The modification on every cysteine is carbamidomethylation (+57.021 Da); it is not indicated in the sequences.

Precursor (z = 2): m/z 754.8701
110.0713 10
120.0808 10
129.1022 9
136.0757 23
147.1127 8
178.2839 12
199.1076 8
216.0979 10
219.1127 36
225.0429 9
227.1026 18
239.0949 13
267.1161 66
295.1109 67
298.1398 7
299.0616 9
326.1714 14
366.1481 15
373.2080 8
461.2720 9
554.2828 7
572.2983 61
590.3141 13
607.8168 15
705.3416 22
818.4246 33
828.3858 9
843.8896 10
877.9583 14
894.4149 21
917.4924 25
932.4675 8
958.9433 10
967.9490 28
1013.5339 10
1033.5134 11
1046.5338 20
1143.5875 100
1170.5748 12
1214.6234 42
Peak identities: 129.1022 -> y1-H2O, 136.0757 -> Imm-Y, 147.1127 -> y1, 199.1076 -> internal PE-CO, 227.1026 -> internal PE, 267.1161 -> a2, 295.1109 -> b2, 298.1398 -> internal APE, 326.1714 -> internal PEV, 366.1481 -> b3, 461.2720 -> y4, 554.2828 -> internal PEVLD, 572.2983 -> y10++, 590.3141 -> y5, 607.8168 -> y11++, 705.3416 -> y6, 818.4246 -> y7, 917.4924 -> y8, 1046.5338 -> y9, 1143.5875 -> y10, 1214.6234 -> y11
Assignment: YMAPEVLDESLNK
Match probability: 0.99
Modified residues: none
Elemental formula: C66H105N15O23S
Calculated monoisotopic mass: 1507.7228 Da
Precursor error: +1.9 ppm
Explained intensity: 70%
Bonds covered: 9 of 12
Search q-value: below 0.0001
Protein match: Bone morphogenetic protein receptor type-1A (BMPR1A, P36894)
Residues: 407-419
Organism: Homo sapiens
Stretches of unproven order: Y1-M2, S10-N12

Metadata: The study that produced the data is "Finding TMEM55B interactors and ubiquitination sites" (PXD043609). Origin (species): Homo sapiens. Experimental condition: strain: U2OS; material: cells; genotype: overexpression of TMEM55B-GFP; extract: GFP immunoprecipitation, gel bands. Digested with trypsin. Instrument: Orbitrap Fusion Lumos; fragmentation: HCD.